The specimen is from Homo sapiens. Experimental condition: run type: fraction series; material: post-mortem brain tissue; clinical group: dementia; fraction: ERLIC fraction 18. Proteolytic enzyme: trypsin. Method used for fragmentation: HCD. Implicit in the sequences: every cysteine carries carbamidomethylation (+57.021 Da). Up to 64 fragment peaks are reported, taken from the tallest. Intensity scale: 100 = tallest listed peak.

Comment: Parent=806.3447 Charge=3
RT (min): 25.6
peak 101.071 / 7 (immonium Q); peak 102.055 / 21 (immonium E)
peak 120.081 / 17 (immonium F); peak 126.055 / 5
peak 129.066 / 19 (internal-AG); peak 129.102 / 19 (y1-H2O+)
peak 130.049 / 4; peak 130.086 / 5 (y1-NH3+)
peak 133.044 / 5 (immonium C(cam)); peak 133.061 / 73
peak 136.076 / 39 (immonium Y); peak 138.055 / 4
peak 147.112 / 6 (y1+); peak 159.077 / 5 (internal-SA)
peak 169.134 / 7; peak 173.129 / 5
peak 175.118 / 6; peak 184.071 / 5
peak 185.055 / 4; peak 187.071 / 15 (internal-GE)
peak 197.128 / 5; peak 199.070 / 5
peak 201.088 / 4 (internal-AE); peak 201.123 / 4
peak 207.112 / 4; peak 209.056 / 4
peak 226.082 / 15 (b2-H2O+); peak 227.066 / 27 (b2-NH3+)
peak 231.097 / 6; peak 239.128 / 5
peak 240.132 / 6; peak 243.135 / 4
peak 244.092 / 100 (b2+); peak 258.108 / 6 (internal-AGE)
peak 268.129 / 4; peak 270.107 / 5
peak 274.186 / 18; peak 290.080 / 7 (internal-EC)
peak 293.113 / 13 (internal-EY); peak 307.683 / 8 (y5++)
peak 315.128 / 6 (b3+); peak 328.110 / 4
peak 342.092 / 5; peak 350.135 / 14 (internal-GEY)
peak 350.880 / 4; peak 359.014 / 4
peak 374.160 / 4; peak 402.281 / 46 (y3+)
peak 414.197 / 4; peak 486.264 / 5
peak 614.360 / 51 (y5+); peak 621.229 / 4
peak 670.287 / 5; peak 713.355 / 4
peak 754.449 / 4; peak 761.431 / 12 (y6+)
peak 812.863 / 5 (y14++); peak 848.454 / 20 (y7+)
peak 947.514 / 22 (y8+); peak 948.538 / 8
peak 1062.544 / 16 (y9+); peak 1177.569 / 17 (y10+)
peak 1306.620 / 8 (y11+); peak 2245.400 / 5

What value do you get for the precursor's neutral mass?
Using (m/z − 1.00728) × 3, the mass is 2416.012 Da.

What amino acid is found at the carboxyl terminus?
K, lysine.

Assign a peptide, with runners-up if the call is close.
DQAGEYECSAEN[+0.9840]DVSFPDVRK
Conf.: 99%

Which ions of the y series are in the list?
y1, y3, y5, y6, y7, y8, y9, y10, y11 and y14.